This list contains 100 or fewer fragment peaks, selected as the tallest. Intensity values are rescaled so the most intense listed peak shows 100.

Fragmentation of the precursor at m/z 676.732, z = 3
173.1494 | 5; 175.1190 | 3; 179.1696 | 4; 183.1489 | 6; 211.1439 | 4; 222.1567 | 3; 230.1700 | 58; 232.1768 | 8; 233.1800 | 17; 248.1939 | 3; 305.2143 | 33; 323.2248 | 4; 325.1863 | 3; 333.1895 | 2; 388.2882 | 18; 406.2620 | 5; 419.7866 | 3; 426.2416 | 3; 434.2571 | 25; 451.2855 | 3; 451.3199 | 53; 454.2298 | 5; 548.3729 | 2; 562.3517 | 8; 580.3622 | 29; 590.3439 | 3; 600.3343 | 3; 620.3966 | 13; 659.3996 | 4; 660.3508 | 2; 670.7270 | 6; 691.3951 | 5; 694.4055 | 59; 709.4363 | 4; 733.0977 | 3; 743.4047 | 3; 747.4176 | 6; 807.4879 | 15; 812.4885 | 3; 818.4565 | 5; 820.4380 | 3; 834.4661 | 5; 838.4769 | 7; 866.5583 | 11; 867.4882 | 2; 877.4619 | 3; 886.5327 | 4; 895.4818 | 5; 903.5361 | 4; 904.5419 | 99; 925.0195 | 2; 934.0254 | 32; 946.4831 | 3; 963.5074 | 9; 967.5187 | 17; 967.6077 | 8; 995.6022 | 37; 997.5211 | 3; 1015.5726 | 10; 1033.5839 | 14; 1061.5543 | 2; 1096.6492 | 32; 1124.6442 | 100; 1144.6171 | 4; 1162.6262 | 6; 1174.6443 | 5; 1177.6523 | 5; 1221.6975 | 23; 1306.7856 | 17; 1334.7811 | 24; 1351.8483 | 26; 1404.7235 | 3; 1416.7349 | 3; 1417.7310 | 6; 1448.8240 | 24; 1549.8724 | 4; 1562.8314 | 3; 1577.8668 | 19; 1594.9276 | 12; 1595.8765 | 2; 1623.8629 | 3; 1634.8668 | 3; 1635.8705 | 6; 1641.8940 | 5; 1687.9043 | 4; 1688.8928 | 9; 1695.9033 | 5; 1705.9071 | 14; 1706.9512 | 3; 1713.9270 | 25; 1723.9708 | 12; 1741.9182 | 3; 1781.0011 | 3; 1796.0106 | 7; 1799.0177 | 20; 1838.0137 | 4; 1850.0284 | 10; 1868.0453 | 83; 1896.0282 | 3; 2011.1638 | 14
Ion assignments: 451.3199 [y1+ +K[TMTpro]] | 580.3622 [y2+ +E] | 694.4055 [y3+ +N] | 807.4879 [y4+ +L] | 904.5419 [y5+ +P] | 1033.5839 [y6+ +E] | 1162.6262 [y7+ +E] | 1594.9276 [y8+ +K[TMTpro]] | 434.2571 [b1+ +[TMTpro]-E] | 866.5583 [b2+ +K[TMTpro]] | 995.6022 [b3+ +E] | 1124.6442 [b4+ +E] | 1221.6975 [b5+ +P] | 1334.7811 [b6+ +L] | 1448.8240 [b7+ +N] | 1577.8668 [b8+ +E] | 562.3517 [y2-H2O+] | 886.5327 [y5-H2O+] | 1015.5726 [y6-H2O+] | 1144.6171 [y7-H2O+] | 406.2620 [a1+] | 967.6077 [a3+] | 1096.6492 [a4+] | 1306.7856 [a6+] | 1549.8724 [a8+] | 670.7270 [prec-H2O+++] | 183.1489 [internal-PL-CO] | 211.1439 [internal-PL] | 325.1863 [internal-PLN] | 454.2298 [internal-EPLN] | 691.3951 [internal-K[TMTpro]EE] | 305.2143 [cleaved tag]
Best candidate: [TMTpro]-EK[TMTpro]EEPLNEK[TMTpro]
Posterior probability: 99%
Competing matches: none
Molecular formula: C71[13C]21H153N15[15N]6O28; Theoretical neutral mass: 2027.1721 Da; Share of listed intensity explained: 55%; Cleavages seen: 8 of 8; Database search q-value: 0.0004; Species: Mus musculus; Neutral mass: 2027.174 Da; Residues the ladder does not order: none

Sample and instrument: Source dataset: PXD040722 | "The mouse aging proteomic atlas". Origin (species): Mus musculus. Sample conditions: strain: C57BL/6J; genotype: wild type; mixed in run: ages 6, 15, 24 and 30 months. Proteins were subjected to digestion with trypsin. The peptides were measured on Orbitrap Fusion Lumos.